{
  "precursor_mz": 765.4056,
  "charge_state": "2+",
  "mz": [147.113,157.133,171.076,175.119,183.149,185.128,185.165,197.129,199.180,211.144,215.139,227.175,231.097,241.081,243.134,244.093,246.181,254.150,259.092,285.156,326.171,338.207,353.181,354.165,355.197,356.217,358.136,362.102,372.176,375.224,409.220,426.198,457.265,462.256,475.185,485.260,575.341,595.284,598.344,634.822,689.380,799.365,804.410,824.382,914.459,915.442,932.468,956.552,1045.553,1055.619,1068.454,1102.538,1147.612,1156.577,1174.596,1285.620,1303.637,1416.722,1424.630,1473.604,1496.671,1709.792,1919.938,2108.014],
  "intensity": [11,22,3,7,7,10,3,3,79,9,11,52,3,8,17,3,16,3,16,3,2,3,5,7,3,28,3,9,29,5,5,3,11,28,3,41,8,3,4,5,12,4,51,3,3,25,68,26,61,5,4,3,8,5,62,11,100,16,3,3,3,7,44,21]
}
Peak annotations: no assignments
Candidate sequences: no confident match
Precursor neutral mass: 1528.797 Da

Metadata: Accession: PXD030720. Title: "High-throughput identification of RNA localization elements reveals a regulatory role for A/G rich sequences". The sample material stems from Mus musculus. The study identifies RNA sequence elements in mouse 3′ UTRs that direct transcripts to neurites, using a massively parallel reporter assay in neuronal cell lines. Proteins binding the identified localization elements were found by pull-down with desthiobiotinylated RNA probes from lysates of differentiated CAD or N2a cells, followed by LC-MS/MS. Experimental condition: material: RNA pull-down eluate from differentiated neuronal cell lysate; extract: desthiobiotinylated RNA affinity purification. Proteolysis was carried out with trypsin. MS/MS acquired on Q Exactive HF. The peak lists were processed by MaxQuant, which moves fragments of known charge to their 1+ m/z.